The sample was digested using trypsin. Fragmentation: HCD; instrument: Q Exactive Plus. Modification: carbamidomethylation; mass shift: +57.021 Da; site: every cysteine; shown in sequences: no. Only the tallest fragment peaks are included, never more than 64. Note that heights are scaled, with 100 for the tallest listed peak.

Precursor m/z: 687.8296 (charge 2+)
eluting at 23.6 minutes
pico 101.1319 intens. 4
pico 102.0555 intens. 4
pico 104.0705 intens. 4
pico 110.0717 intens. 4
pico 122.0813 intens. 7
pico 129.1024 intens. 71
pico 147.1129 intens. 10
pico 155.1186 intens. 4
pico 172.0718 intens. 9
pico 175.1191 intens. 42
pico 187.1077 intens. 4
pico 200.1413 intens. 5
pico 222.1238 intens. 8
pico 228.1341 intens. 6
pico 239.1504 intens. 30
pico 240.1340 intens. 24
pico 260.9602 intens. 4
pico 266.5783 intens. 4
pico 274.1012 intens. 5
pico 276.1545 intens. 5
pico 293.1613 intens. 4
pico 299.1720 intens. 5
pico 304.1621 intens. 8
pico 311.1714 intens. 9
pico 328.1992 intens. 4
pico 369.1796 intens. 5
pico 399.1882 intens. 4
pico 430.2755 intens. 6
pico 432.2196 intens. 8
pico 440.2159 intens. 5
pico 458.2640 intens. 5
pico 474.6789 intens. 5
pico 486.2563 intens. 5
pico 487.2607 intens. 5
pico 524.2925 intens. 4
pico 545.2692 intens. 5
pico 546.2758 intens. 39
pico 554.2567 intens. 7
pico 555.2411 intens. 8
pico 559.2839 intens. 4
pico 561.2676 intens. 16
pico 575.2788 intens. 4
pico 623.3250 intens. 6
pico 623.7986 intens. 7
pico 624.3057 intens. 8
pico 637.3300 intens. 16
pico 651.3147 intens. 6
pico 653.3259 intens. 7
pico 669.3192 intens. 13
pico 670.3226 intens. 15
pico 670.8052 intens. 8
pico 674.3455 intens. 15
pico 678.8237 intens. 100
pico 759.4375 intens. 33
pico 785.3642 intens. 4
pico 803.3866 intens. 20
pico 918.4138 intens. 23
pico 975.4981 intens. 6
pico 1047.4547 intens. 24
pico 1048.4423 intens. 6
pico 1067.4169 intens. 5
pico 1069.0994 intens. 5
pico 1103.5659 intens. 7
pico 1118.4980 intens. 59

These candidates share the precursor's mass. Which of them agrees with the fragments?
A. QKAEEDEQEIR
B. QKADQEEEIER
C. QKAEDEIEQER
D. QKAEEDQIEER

Result: C, QKAEDEIEQER.

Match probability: 0.99
Labelled peaks:
102.06	imm E
175.12	y1
200.14	int(KA)
239.15	b2-18
240.13	b2-17
304.16	y2
311.17	b3-17
328.20	b3
399.19	b7-17^2
432.22	y3
440.22	b4-17
554.26	b5-18
555.24	b5-17
561.27	y4
623.80	y10^2
624.31	y10^2 M+1
674.35	y5
678.82	precursor-18^2
803.39	y6
918.41	y7
1047.45	y8
1118.50	y9